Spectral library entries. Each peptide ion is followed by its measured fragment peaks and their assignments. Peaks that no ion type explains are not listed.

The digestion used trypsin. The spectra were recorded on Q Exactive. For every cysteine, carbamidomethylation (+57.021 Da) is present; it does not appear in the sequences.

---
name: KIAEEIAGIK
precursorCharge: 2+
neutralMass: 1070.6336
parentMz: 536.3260
mass_to_charge: [943.543,830.461,812.447,759.428,630.380,554.278,501.339,443.212,388.256,330.130,317.218,314.171,260.197,242.186,242.148,224.175,214.191,147.113,130.086,129.102,102.055,101.108]
height: [7,31,3,6,6,1,5,7,14,10,13,2,2,2,2,3,3,20,14,100,2,5]
assignment: ["y(9)","y(8)","b(8)","y(7)","y(6)","b(5)-NH3","y(5)","IAEE internal","y(4)","AEE internal","y(3)","IAE internal","y(2)","b(2)","IAG internal","b(2)-H2O","a(2)","y(1)","y(1)-NH3","y(1)-H2O","immonium E","a(1)"]
P(correct): 99%

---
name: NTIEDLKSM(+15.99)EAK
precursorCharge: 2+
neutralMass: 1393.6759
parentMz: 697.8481
mass_to_charge: [1116.589,1115.595,1066.510,1002.508,984.502,873.472,709.354,581.257,517.262,364.117,358.164,329.182,311.171,218.150,216.099,199.072,198.088,188.103,147.113,130.087,129.103]
height: [12,12,17,69,15,33,18,13,39,8,18,25,38,41,100,8,69,91,55,32,100]
assignment: ["y(10)-CH4SO isotope","y(10)-CH4SO","y(9)","y(9)-CH4SO","b(9)-CH4SO","y(8)-CH4SO","y(6)","y(5)","y(5)-CH4SO","SM(+15.99)E internal","IED internal","b(3)","b(3)-H2O","y(2)","b(2)","b(2)-NH3","b(2)-H2O","a(2)","y(1)","y(1)-NH3","y(1)-H2O"]
P(correct): 99%